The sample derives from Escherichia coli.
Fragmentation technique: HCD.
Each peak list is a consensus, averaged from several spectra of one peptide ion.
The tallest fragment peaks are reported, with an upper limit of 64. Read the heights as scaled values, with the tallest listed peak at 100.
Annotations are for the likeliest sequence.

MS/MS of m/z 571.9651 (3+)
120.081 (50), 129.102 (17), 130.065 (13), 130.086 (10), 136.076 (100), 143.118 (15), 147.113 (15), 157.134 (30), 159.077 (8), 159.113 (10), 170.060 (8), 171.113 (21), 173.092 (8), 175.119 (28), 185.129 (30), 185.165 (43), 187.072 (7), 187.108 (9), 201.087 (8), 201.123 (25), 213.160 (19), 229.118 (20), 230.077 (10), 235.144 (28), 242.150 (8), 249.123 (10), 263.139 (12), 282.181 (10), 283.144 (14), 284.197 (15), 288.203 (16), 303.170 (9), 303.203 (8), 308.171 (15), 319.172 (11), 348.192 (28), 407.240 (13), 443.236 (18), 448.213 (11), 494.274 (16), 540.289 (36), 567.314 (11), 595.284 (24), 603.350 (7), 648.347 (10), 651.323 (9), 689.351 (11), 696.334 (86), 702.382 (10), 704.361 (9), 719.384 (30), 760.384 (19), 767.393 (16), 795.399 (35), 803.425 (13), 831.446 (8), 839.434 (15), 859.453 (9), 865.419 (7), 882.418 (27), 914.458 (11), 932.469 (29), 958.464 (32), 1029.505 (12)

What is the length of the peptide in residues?
Residue count: 17.

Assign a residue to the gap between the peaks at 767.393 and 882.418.
For a gap of 115.025, the match is aspartate (D), with residue mass 115.027.

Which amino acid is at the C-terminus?
Lysine, symbol K.

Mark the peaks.
129.10 (y1-H2O+); 130.09 (y1-NH3+); 136.08 (Imm-Y); 143.12 (a2+); 147.11 (y1+); 171.11 (b2+); 242.15 (int GAL); 303.20 (y3+); 308.17 (b3+); 407.24 (b4+); 494.27 (b5+); 567.31 (y5+); 648.35 (b7+); 719.38 (b8+); 767.39 (y7+); 882.42 (y8+)

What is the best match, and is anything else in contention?
AVHVSPGALDAETYGVK
Certainty: secure

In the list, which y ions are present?
y1, y3, y5, y7 and y8.

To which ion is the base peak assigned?
The peak at m/z 136.076 is Imm-Y: the immonium ion of tyrosine.